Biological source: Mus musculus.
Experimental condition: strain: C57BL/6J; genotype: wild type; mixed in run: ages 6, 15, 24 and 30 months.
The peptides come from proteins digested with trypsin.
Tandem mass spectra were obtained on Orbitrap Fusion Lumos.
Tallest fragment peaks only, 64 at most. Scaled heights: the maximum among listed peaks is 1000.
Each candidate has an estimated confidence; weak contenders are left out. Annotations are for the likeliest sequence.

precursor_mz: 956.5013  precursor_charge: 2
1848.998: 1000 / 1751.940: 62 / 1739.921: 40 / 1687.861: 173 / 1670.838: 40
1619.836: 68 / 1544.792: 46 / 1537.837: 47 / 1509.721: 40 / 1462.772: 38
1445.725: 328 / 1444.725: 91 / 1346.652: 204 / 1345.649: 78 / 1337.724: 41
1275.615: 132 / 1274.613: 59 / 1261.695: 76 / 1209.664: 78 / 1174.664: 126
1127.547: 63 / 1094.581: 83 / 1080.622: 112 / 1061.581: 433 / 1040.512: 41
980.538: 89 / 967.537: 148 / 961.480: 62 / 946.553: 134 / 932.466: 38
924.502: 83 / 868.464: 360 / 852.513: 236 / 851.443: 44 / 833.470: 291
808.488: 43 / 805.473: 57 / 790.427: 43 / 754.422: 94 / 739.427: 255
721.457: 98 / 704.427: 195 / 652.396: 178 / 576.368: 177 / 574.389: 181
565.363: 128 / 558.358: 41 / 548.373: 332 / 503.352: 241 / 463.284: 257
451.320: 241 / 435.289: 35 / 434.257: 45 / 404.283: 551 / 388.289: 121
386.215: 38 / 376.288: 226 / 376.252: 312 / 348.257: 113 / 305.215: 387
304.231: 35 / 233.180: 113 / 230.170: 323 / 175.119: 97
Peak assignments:
* 175.119 = y(1) +R
* 932.466 = y(9)
* 404.283 = b(1) +[TMTpro]-V
* 503.352 = b(2) +V
* 574.389 = b(3) +A
* 721.457 = b(4) +F
* 808.488 = b(5) +S
* 980.538 = b(7) +GD
* 1094.581 = b(8) +N
* 386.215 = y(4)-CH4SO
* 754.422 = y(8)-CH4SO
* 868.464 = y(9)-CH4SO
* 1040.512 = y(11)-CH4SO
* 1127.547 = y(12)-CH4SO
* 1274.613 = y(13)-CH4SO
* 1345.649 = y(14)-CH4SO
* 1444.725 = y(15)-CH4SO
* 376.288 = a(1)
* 924.502 = precursor-CH4SO^2
* 305.215 = whole tag
Interpretation: [TMTpro]-VVAFSGDNPASLAGM[Oxidation]R - confident, 99%
Mods: a TMTpro tag on the N-terminus and oxidation on M15; Theoretical neutral mass: 1910.9845 Da; Mass error: +1.9 ppm; Intensity explained: 30%; Bonds covered: 8 of 15; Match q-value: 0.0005; Protein match: Xylulose kinase (Xylb, Q3TNA1)